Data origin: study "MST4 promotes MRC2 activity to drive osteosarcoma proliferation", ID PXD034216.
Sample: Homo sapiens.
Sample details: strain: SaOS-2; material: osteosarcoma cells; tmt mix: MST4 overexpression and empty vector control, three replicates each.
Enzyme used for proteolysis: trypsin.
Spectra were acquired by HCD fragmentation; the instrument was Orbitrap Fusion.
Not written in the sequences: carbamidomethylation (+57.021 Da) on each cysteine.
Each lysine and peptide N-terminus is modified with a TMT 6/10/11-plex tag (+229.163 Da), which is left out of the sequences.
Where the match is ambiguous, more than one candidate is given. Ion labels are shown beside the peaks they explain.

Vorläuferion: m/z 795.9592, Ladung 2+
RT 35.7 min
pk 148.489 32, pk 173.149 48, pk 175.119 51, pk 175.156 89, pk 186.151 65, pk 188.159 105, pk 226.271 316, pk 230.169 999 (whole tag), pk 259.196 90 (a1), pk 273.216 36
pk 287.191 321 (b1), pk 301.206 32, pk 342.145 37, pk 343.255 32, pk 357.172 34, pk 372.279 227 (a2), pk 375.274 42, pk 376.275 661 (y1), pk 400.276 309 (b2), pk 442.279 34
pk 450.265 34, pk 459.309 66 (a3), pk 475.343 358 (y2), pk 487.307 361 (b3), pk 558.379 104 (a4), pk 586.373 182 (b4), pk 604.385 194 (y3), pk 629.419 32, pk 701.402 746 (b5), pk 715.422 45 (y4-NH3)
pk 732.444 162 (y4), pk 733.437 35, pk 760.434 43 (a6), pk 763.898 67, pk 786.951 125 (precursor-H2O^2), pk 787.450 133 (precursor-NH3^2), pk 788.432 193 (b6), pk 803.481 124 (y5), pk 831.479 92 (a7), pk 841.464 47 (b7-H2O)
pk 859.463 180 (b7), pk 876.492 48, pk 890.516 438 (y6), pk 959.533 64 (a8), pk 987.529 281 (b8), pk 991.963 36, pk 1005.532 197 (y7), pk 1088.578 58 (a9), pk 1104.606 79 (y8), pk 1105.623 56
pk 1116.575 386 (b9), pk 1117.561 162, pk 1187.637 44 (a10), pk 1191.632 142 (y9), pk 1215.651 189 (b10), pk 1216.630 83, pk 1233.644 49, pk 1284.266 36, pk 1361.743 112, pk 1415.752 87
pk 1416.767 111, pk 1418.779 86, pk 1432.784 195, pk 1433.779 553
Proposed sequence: GLSVDSAQEVK (confidence 99%)
Formula: C63[13C]8H121N15[15N]2O23
Calculated mass: 1589.9030 Da
Precursor mass error: +0.5 ppm
Protein's organism: Homo sapiens
Measured neutral mass: 1589.904 Da